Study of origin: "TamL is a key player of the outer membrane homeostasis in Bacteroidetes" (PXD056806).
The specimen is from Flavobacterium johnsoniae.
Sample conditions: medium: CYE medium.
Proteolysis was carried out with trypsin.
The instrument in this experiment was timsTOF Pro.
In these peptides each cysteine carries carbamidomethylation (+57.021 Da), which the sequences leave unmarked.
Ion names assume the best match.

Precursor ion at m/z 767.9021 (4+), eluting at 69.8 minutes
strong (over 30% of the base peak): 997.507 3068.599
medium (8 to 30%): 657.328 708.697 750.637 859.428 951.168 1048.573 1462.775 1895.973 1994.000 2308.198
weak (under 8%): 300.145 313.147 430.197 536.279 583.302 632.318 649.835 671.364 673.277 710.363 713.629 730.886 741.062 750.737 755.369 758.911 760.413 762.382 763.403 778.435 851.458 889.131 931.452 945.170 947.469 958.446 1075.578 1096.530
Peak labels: y6 = 657.328, y20+++ = 741.062, precursor-H2O++++ = 763.403, b15++ = 778.435, y24+++ = 889.131, b9 = 947.469, y18++ = 997.507, b10 = 1075.578, y18 = 1994.000, y21 = 2308.198
Ranking: {"AFGKDEISVKPNGVLDNLTLHYPNEAAR": "90%"}
Modified residues: none
Elemental formula: C136H214N38O43
Backbone bonds with an ion: 7 of 27
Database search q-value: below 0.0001